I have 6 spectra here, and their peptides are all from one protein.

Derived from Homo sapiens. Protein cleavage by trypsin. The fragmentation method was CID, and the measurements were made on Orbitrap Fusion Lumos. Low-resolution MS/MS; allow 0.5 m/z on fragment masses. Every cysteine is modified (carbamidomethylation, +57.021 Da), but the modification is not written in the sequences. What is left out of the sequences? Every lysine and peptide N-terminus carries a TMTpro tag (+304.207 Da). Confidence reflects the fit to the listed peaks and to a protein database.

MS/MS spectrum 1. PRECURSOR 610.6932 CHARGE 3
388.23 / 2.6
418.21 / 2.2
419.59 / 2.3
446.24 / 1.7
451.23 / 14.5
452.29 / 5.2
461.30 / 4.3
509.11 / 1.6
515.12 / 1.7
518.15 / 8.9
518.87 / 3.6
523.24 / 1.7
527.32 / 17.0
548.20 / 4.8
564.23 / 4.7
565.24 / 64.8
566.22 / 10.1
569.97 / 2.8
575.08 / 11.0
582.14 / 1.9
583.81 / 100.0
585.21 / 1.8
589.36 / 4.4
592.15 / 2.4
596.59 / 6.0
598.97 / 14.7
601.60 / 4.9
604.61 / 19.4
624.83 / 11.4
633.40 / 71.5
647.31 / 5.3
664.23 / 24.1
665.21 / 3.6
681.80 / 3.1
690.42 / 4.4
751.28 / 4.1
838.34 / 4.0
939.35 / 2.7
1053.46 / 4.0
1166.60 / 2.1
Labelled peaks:
- 451.23: y1
- 565.24: y2
- 664.23: y3
- 418.21: b1
- 751.28: b4
- 838.34: b5
- 419.59: b5^2
- 939.35: b6
- 1053.46: b7
- 527.32: b7^2
- 1166.60: b8
- 583.81: b8^2
- 633.40: b9^2
- 690.42: b10^2
- 548.20: y2-NH3
- 647.31: y3-NH3
- 518.15: b7-H2O^2
- 575.08: b8-H2O^2 or b8-NH3^2
- 624.83: b9-H2O^2 or b9-NH3^2
- 604.61: precursor-H2O^3
- 452.29: y1+i
- 566.22: y2+i
- 665.21: y3+i
Ranked matches:
1) IADFSTNLVNK (99%)

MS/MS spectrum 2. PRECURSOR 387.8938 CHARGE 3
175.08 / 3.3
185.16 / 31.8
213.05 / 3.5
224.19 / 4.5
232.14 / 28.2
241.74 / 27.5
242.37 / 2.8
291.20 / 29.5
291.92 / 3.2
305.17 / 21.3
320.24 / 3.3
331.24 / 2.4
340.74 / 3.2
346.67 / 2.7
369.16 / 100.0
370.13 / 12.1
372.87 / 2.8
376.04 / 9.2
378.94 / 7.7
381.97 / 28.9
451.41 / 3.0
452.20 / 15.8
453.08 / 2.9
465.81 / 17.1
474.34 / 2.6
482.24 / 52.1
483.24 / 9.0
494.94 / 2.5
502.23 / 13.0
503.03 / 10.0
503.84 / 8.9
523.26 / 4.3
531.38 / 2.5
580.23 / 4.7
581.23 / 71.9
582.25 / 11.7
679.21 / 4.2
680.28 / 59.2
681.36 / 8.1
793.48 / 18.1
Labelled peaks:
- 175.08: y1
- 232.14: y2
- 369.16: y3
- 185.16: y3^2
- 482.24: y4
- 241.74: y4^2
- 291.20: y5^2
- 452.20: b1
- 680.28: b3
- 793.48: b4
- 465.81: b5^2
- 346.67: y6-H2O^2
- 581.23: b2 or y5
- 381.97: precursor-H2O^3
- 370.13: y3+i
- 453.08: b1+i
- 483.24: y4+i
- 681.36: b3+i
Ranked matches:
1) FEVLHGR (99%)

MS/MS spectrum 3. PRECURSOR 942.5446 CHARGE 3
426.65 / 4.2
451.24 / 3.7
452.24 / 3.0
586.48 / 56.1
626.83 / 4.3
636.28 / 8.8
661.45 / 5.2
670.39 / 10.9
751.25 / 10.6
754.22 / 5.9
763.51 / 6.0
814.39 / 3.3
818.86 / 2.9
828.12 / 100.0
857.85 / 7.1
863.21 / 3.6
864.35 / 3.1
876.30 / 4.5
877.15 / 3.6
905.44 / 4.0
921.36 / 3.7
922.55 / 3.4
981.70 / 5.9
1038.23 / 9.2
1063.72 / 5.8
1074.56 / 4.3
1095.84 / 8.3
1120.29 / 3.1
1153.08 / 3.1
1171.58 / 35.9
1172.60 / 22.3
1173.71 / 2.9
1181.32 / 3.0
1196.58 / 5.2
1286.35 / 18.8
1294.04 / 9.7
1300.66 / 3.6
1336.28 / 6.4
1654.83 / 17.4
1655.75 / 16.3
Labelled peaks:
- 451.24: y1
- 636.28: y4
- 751.25: y5
- 1074.56: y8
- 1171.58: y9
- 586.48: y9^2
- 1300.66: y10
- 426.65: b2^2
- 626.83: b6^2
- 670.39: b7^2
- 763.51: b8^2
- 1654.83: b9
- 828.12: b9^2
- 876.30: b10^2
- 981.70: b12^2
- 1038.23: b13^2
- 1095.84: b14^2
- 1153.08: b16^2
- 921.36: b3-H2O
- 818.86: b9-H2O^2
- 1172.60: y9+i
- 1655.75: b9+i
Ranked matches:
1) KDSVTLSWEPPLIDGGAK (99%)

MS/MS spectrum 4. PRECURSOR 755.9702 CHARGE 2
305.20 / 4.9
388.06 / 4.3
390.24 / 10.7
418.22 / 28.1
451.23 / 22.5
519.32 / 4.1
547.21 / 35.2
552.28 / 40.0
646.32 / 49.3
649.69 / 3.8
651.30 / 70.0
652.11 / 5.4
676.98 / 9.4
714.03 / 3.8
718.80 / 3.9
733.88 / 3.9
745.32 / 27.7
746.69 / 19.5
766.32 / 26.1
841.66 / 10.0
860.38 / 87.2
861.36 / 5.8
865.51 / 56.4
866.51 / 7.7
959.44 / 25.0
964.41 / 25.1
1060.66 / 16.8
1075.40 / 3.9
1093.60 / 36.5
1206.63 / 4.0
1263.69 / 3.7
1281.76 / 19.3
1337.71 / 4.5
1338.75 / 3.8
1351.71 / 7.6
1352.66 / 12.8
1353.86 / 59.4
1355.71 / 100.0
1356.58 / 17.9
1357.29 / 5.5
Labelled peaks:
- 451.23: y1
- 552.28: y2
- 651.30: y3
- 766.32: y4
- 865.51: y5
- 964.41: y6
- 1093.60: y7
- 418.22: b1
- 547.21: b2
- 646.32: b3
- 745.32: b4
- 860.38: b5
- 959.44: b6
- 1060.66: b7
- 1075.40: y7-H2O
- 390.24: a1
- 519.32: a2
- 746.69: precursor-H2O^2
- 652.11: y3+i
- 861.36: b5+i
- 866.51: y5+i
Ranked matches:
1) LEVVDVTK (99%)

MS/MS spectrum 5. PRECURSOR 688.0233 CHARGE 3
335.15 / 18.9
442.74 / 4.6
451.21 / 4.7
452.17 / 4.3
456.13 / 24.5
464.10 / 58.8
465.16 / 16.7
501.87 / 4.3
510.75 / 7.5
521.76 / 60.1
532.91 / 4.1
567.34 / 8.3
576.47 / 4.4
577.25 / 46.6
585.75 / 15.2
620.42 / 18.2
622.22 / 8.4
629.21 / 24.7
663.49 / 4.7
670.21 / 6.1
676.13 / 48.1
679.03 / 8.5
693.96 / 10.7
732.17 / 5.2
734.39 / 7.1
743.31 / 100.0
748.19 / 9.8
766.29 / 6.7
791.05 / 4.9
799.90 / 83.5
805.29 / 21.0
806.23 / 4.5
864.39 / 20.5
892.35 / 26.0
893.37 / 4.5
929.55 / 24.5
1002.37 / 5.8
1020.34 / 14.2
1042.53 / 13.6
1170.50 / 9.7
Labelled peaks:
- 335.15: y2
- 464.10: y3
- 577.25: y4
- 676.13: y5
- 805.29: y6
- 892.35: y7
- 1020.34: y8
- 510.75: y8^2
- 567.34: y9^2
- 622.22: b3
- 766.29: b5
- 929.55: b6
- 1042.53: b7
- 521.76: b7^2
- 1170.50: b8
- 585.75: b8^2
- 629.21: b9^2
- 693.96: b10^2
- 743.31: b11^2
- 799.90: b12^2
- 864.39: b13^2
- 1002.37: y8-H2O
- 501.87: y8-H2O^2
- 620.42: b9-H2O^2
- 734.39: b11-H2O^2
- 791.05: b12-H2O^2
- 465.16: y3+i
- 806.23: y6+i
- 893.37: y7+i
Ranked matches:
1) FGIGSYLQSEVIECR (99%)

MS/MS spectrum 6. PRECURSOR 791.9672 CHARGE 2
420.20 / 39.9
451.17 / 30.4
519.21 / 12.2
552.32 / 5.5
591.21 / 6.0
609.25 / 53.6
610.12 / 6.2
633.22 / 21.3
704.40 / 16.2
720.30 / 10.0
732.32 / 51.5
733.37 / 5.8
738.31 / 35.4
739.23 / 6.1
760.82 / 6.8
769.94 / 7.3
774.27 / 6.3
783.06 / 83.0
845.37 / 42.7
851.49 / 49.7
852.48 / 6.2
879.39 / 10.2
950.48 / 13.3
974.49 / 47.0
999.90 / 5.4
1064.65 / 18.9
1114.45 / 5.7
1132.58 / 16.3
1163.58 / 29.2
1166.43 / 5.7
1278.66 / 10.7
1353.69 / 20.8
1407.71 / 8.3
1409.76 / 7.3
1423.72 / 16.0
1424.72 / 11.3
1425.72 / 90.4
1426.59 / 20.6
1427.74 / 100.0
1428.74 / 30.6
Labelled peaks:
- 451.17: y1
- 552.32: y2
- 609.25: y3
- 738.31: y4
- 851.49: y5
- 950.48: y6
- 1064.65: y7
- 1163.58: y8
- 420.20: b1
- 519.21: b2
- 633.22: b3
- 732.32: b4
- 845.37: b5
- 974.49: b6
- 1132.58: b8
- 591.21: y3-H2O
- 720.30: y4-H2O
- 1114.45: b8-H2O
- 704.40: a4
- 783.06: precursor-H2O^2
- 610.12: y3+i
- 733.37: b4+i
- 739.23: y4+i
- 852.48: y5+i
Ranked matches:
1) DVNVIEGTK (99%)

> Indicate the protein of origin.
Titin (TTN, Q8WZ42).